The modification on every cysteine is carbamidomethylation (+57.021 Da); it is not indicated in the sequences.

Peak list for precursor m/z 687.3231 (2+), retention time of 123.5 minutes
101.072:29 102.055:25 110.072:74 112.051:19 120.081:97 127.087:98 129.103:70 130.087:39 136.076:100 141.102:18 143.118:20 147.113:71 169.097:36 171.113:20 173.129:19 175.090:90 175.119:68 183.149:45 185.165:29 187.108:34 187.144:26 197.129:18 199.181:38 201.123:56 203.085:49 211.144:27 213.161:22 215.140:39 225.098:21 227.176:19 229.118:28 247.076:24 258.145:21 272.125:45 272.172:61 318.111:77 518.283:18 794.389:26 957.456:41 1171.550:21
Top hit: AMDVYFEELEK, probability 99%
PTMs: none
Monoisotopic mass: 1372.6221 Da
Explained intensity: 44%
Backbone bonds with an ion: 6 of 10
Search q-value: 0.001
Source protein: Ankyrin repeat-containing protein F37A4.4 (F37A4.4, P41882)
Residues: 438-448
Taxon: Caenorhabditis elegans
Residues the ladder does not order: A1-M2, F6-E7, E8-E10
Peak annotations:
101.072 29 unassigned
102.055 25 immonium E
110.072 74 unassigned
112.051 19 unassigned
120.081 97 immonium F
127.087 98 unassigned
129.103 70 y1-H2O
130.087 39 y1-NH3
136.076 100 immonium Y
141.102 18 unassigned
143.118 20 unassigned
147.113 71 y1
169.097 36 unassigned
171.113 20 unassigned
173.129 19 unassigned
175.090 90 a2
175.119 68 unassigned
183.149 45 unassigned
185.165 29 unassigned
187.108 34 unassigned
187.144 26 unassigned
197.129 18 unassigned
199.181 38 unassigned
201.123 56 unassigned
203.085 49 b2
211.144 27 unassigned
213.161 22 unassigned
215.140 39 unassigned
225.098 21 unassigned
227.176 19 unassigned
229.118 28 unassigned
247.076 24 unassigned
258.145 21 y2-H2O
272.125 45 unassigned
272.172 61 unassigned
318.111 77 b3
518.283 18 y4
794.389 26 y6
957.456 41 y7
1171.550 21 y9

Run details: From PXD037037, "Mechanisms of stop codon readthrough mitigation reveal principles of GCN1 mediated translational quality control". The study's record names Caenorhabditis elegans and Homo sapiens. enzyme=trypsin. Setup: Q Exactive HF, HCD.